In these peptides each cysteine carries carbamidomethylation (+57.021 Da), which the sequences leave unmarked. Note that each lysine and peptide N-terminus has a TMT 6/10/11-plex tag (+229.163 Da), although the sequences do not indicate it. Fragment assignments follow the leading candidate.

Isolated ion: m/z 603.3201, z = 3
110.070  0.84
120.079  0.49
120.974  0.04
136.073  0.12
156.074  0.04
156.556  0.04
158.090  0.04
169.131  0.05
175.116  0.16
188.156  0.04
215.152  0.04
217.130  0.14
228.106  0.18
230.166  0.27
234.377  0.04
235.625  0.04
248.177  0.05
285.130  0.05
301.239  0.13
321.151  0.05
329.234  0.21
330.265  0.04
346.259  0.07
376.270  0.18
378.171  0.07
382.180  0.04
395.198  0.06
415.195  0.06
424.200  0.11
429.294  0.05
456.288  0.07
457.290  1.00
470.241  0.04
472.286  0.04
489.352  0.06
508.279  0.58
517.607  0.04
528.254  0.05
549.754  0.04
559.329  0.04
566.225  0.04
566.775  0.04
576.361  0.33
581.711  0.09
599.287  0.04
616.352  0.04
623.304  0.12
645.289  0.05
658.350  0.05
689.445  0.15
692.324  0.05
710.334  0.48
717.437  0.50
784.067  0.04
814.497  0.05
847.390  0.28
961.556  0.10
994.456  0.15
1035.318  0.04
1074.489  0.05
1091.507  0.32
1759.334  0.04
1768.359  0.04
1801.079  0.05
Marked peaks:
- 457.290: b2+
- 110.070: immonium H
- 508.279: y4+
- 717.437: b4+
- 120.079: immonium F
- 710.334: y6+
- 576.361: a3+
- 1091.507: y9+
- 847.390: y7+
- 230.166: whole tag
- 329.234: b1+
- 175.116: y1+
- 994.456: y8+
- 689.445: a4+
- 301.239: a1+
- 136.073: immonium Y
- 623.304: y5+
- 424.200: y7++
- 961.556: b6+
- 378.171: y3-NH3+
- 415.195: y7-H2O++
- 395.198: y3+
- 285.130: int(FH)
- 321.151: y2-NH3+
- 814.497: b5+
- 1074.489: y9-NH3+
- 429.294: a2+
- 692.324: y6-H2O+
- 382.180: int(PFH)
- 158.090: y1-NH3+
Candidate peptides:
#1 VQFIPFHSDLGYR (confidence 99%)
Modified residues: only the fixed ones; Calculated mass: 1806.9620 Da; Intensity explained: 78%; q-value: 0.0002; From protein: Lysophosphatidylserine lipase ABHD12 (Abhd12, Q99LR1); Protein positions: 359-371; Precursor neutral mass: 1806.938 Da; Order taken from the database: F3-I4, G11-Y12

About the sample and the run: Source organism: Mus musculus. Experimental condition: run type: fraction series; material: striatum; mixed conditions: vehicle + L-dopa and sitagliptin + L-dopa; fraction: fraction 03. Protein digestion was performed with trypsin. Instrument = Orbitrap Exploris 240; fragmentation = HCD.